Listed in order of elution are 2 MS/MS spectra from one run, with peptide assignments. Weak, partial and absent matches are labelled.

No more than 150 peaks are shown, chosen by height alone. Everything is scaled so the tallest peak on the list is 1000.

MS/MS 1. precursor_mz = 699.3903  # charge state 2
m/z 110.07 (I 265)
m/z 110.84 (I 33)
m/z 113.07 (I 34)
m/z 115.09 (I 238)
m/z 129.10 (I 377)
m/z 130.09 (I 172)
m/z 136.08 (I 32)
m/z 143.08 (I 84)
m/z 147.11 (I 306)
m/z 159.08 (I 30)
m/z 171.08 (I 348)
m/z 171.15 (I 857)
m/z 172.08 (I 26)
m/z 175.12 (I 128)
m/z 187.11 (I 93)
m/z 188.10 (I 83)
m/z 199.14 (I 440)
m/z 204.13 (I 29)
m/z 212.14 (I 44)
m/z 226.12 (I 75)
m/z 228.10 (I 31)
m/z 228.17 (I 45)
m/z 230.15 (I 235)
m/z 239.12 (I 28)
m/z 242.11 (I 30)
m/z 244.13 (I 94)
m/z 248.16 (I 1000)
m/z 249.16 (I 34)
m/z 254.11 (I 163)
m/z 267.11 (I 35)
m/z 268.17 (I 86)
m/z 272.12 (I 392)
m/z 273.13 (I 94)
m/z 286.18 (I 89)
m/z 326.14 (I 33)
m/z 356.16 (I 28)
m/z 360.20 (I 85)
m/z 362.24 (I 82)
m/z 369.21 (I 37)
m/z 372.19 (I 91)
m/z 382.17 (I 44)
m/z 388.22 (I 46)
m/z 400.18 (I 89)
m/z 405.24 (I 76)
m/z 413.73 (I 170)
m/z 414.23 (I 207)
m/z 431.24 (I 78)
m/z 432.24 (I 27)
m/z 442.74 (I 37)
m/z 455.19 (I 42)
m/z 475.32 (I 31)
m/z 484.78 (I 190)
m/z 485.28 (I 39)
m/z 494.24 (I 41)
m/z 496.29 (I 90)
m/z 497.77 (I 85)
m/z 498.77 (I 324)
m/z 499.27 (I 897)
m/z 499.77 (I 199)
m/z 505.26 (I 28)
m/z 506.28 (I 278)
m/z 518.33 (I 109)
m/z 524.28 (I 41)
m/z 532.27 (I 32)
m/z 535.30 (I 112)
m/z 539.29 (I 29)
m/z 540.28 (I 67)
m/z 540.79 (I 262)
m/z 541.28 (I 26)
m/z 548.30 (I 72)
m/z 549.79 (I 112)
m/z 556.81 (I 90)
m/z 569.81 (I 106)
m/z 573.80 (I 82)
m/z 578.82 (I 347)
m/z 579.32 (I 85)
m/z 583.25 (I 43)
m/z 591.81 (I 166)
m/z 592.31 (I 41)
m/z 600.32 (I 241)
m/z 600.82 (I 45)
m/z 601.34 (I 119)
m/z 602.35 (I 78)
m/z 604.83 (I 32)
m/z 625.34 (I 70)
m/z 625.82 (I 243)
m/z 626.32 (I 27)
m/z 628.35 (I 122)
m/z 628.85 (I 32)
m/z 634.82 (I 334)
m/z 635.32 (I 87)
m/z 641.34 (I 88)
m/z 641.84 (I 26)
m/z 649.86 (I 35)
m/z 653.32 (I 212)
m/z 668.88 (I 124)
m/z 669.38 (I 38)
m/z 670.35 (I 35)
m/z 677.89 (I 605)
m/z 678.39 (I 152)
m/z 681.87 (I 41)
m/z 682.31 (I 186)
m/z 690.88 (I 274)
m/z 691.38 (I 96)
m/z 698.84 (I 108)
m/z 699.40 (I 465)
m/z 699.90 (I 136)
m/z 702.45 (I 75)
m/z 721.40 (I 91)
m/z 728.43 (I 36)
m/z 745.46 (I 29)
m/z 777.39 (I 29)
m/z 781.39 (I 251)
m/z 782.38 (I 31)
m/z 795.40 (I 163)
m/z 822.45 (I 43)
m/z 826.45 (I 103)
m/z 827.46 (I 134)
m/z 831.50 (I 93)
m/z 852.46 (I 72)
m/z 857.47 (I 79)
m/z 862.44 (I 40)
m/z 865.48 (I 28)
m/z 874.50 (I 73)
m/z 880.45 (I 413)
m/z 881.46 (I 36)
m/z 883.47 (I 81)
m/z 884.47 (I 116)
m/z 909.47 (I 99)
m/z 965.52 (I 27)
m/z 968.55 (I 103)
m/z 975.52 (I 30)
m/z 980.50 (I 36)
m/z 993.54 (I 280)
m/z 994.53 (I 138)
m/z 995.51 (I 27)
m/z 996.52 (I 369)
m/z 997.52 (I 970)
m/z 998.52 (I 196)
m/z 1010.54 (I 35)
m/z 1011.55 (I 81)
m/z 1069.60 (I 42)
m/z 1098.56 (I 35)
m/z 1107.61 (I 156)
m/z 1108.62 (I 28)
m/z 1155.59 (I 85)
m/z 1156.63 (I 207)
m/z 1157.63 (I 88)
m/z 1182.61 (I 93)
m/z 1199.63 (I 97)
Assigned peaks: imm H = 110.07, y1-H2O = 129.10, y1-NH3 = 130.09, y1 = 147.11, a2 = 171.15, b2 = 199.14, y2-H2O = 230.15, y2 = 248.16, y2 isotope = 249.16, b3-H2O = 268.17, b3 = 286.18, internal STH = 326.14, b4-H2O = 369.21, y3-NH3 = 388.22, y3 = 405.24, internal STHE = 455.19, internal HEQV = 494.24, a5 = 496.29, y8-NH3^2+ = 497.77, y8^2+ = 506.28, y4 = 518.33, b5 = 524.28, y9-NH3^2+ = 548.30, y9^2+ = 556.81, y10-NH3^2+ = 591.81, y10-NH3^2+ isotope = 592.31, y10^2+ = 600.32, y10^2+ isotope = 600.82, y11-NH3^2+ = 641.34, y11-NH3^2+ isotope = 641.84, y11^2+ = 649.86, b6 = 653.32, parent-NH3^2+ = 690.88, y6-NH3 = 728.43, y6 = 745.46, b7 = 781.39, b7 isotope = 782.38, a8 = 852.46, y7-NH3 = 857.47, b8-H2O = 862.44, y7 = 874.50, b8 = 880.45, b8 isotope = 881.46, b9-H2O = 975.52, b9 = 993.54, b9 isotope = 994.53, y8 = 1011.55, y10-NH3 = 1182.61, y10 = 1199.63
Possible sequences: {"VVSTHEQVLR[+0.9840]TK": "fairly confident"}

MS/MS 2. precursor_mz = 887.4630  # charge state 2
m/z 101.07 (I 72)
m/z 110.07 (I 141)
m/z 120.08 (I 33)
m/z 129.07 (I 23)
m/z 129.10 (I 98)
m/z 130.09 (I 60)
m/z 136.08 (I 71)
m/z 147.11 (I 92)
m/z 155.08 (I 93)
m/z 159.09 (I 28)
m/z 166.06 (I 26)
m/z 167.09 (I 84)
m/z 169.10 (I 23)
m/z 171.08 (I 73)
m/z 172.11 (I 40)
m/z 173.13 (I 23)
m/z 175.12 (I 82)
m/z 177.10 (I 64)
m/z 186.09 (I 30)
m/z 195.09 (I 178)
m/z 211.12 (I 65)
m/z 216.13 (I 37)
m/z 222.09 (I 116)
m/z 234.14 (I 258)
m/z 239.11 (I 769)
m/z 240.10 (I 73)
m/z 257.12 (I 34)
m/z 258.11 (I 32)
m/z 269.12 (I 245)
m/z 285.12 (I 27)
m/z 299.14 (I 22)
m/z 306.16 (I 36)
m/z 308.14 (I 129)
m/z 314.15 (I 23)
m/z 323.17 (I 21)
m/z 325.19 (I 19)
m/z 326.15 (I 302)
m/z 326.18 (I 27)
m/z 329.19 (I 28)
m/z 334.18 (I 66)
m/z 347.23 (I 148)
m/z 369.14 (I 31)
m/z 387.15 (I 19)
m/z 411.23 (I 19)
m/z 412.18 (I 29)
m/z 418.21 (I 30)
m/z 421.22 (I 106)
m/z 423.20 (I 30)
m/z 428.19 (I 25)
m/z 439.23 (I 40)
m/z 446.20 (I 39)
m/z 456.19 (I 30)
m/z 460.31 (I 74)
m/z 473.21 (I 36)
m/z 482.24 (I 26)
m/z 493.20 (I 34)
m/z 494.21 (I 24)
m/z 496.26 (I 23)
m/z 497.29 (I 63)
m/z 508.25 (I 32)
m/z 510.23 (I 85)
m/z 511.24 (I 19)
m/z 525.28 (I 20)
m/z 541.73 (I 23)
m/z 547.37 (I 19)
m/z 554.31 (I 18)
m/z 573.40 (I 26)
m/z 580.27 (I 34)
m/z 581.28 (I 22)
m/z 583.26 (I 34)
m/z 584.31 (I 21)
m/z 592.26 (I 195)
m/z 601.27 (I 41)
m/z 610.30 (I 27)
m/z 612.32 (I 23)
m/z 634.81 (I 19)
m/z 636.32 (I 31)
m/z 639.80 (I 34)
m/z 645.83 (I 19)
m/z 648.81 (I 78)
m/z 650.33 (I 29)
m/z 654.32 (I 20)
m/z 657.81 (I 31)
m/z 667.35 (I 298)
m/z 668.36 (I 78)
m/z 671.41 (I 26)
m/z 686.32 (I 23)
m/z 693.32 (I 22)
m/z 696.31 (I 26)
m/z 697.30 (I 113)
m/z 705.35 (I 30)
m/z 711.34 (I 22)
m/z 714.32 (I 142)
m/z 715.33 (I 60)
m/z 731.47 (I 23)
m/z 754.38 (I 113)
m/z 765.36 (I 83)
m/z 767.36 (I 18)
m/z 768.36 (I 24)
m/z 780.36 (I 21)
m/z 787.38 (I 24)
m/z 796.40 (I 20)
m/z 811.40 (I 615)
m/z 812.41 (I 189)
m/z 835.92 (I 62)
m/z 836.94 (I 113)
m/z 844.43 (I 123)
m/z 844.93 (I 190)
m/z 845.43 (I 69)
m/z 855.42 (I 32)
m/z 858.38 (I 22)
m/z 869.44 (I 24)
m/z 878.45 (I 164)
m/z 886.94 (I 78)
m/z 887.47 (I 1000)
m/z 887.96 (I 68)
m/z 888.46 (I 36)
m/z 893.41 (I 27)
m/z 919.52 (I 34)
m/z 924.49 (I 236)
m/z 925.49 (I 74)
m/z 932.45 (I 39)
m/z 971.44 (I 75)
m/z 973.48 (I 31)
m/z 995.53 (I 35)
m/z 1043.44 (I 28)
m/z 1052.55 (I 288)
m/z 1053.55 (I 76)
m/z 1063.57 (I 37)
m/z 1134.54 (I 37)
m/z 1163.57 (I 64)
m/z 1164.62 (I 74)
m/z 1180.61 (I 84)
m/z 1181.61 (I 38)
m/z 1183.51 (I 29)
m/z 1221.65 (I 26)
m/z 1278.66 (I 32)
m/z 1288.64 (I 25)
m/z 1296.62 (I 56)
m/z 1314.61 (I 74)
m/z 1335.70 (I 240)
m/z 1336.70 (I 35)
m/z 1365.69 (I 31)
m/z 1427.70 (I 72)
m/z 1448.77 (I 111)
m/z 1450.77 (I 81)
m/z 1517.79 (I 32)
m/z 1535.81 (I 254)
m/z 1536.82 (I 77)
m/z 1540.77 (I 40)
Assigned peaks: imm H = 110.07, y1-H2O = 129.10, y1-NH3 = 130.09, y1 = 147.11, a2 = 211.12, y2-H2O = 216.13, y2 = 234.14, b2 = 239.11, b3-H2O = 308.14, b3 = 326.15, y3 = 347.23, a4 = 411.23, b4-H2O = 421.22, b10^2+ = 428.19, b4 = 439.23, y4 = 460.31, b5 = 496.26, b13-H2O^2+ = 541.73, y5 = 573.40, b14-H2O^2+ = 592.26, b14^2+ = 601.27, b7 = 610.30, b15-H2O^2+ = 648.81, b15^2+ = 657.81, b8-H2O = 693.32, b16-H2O^2+ = 705.35, b8 = 711.34, y7 = 731.47, b9 = 768.36, y18^2+ = 836.94, parent-H2O^2+ = 878.45, y9 = 919.52, b12 = 1043.44, y11 = 1063.57, y12 = 1164.62, b14-H2O = 1183.51, y13 = 1221.65, y14 = 1278.66, b15-H2O = 1296.62, b15 = 1314.61, y15 = 1335.70, y15 isotope = 1336.70, b16 = 1427.70, y16 = 1448.77, y17-H2O = 1517.79, y17 = 1535.81, y17 isotope = 1536.82, b17 = 1540.77
Possible sequences: {"THSLGGGTGSGMGTLLISK": "tentative", "THSLGGGTGSGMGTLLLSK": "tentative"}

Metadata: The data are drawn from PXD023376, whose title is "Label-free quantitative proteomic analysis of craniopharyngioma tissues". organism=Homo sapiens. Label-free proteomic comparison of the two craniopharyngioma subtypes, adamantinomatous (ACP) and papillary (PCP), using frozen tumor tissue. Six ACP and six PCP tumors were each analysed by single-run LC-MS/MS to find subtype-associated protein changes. Sample details: material: tumor tissue; clinical group: adamantinomatous craniopharyngioma. Enzyme: trypsin. Fragment spectra were generated by HCD and measured on Q Exactive Plus.